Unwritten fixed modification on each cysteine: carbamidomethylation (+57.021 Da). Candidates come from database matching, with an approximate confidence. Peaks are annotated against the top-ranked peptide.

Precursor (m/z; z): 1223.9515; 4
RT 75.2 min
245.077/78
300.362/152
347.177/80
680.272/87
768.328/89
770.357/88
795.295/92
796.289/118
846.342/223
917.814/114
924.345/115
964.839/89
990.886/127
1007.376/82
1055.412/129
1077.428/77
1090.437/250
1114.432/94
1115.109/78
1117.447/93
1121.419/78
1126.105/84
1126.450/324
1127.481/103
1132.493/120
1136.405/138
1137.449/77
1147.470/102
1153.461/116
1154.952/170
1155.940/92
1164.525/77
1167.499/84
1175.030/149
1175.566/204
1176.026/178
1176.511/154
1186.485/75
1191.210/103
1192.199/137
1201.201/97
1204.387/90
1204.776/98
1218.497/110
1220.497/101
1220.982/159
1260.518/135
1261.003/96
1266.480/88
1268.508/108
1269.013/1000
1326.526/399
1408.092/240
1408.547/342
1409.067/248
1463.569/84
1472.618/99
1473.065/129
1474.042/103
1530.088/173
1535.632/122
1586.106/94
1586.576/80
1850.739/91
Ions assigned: b6 = 680.272 | y12^2 = 768.328 | y6 = 770.357 | b7 = 795.295 | y21^3 = 846.342 | b15^2 = 917.814 | b8 = 924.345 | b9-H3PO4 = 1007.376 | y18^2 = 1090.437 | b10-H3PO4 = 1136.405 | y19^2 = 1154.952 | y20^2 = 1220.497 | y10-NH3 = 1260.518 | y21^2 = 1269.013 | y22^2 = 1326.526 | y24-H2O^2 = 1463.569 | y25^2 = 1530.088 | y12 = 1535.632 | y15 = 1850.739
Rank 1: DDSK[Label:2H(4)]DDDET[Phospho]EEDNNQDEYDPMEAEEAEDEEDDR[Label:13C(6)]DEEEMTK[Label:2H(4)] 90%
Mods: a SILAC label on K4, phosphorylation on T9, a heavy SILAC label on R33 and a SILAC label on K40; Elemental formula: C179[13C]6H265[2H]8N48O101PS2; Theoretical neutral mass: 4891.7584 Da; Precursor error: +3.8 ppm; Organism: Homo sapiens; Order not fixed by the main ion series: D1-D6, T9-Q15, D16-Y18, A23-E25, A26-D28, E29-D34, E35-K40

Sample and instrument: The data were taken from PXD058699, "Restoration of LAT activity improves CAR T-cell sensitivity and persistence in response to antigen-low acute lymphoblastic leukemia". Derived from Homo sapiens. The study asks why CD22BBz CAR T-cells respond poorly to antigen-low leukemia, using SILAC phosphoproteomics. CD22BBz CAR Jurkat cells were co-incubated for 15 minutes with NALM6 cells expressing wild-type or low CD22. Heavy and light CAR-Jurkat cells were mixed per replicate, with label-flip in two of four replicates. Protease for the digest: trypsin. Instrument used: Q Exactive HF-X. Fragmentation used: HCD.